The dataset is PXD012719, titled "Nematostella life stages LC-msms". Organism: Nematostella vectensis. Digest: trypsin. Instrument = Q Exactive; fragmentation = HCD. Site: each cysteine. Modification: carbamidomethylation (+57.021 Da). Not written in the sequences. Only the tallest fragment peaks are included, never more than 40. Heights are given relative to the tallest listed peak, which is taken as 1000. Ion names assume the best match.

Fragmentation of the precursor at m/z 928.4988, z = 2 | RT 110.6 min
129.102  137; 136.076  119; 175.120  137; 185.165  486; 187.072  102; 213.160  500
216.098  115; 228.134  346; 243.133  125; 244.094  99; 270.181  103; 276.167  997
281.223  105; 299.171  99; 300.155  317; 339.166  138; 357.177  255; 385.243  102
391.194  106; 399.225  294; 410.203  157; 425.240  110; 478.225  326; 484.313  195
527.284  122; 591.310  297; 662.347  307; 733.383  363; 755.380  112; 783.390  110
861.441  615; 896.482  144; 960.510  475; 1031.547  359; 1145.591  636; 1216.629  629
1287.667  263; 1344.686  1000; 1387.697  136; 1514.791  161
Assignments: 175.120 = y1, 276.167 = y2, 391.194 = y3, 478.225 = y4, 591.310 = y5, 662.347 = y6, 733.383 = y7, 861.441 = y8, 960.510 = y9, 1031.547 = y10, 1145.591 = y11, 1216.629 = y12, 1287.667 = y13, 1344.686 = y14, 1514.791 = y16, 213.160 = b2, 399.225 = b4, 896.482 = b10, 185.165 = a2, 187.072 = int(EG), 228.134 = int(VQ), 243.133 = int(LE), 299.171 = int(AVQ), 300.155 = int(LEG), 357.177 = int(EGLG)
Leading candidate: VLEGLGAANAVQAALSDTR (prob. 0.99)
Calculated mass: 1854.9799 Da; Precursor mass error: +1.7 ppm; Backbone bonds with an ion: 17 of 18; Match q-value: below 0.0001; Source protein: Tudor domain-containing protein (NEMVEDRAFT_v1g246510, A7SP53); Residues: 3164-3182; Residues the ladder does not order: V1-L2